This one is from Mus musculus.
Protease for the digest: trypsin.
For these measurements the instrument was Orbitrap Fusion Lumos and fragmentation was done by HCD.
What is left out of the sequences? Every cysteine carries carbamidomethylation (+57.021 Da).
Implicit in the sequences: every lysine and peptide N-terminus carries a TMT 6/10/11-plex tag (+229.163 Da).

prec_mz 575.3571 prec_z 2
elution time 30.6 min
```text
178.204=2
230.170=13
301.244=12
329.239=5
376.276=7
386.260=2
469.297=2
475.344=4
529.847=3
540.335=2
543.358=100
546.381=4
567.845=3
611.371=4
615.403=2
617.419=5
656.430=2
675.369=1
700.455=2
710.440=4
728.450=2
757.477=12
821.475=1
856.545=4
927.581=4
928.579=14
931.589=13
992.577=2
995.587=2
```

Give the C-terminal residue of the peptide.
Lysine [K].

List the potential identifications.
VGM(ox)AAVK
How sure: almost certain

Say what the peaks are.
230.170 cleaved tag; 301.244 a1+; 329.239 b1+; 376.276 y1+; 386.260 b2+; 469.297 b3-CH4SO+; 475.344 y2+; 540.335 b4-CH4SO+; 543.358 p-CH4SO++; 546.381 y3+; 611.371 b5-CH4SO+; 617.419 y4+; 675.369 b5+; 700.455 y5-CH4SO+; 710.440 b6-CH4SO+; 757.477 y6-CH4SO+; 821.475 y6+

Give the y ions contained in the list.
y1, y2, y3, y4 and y6.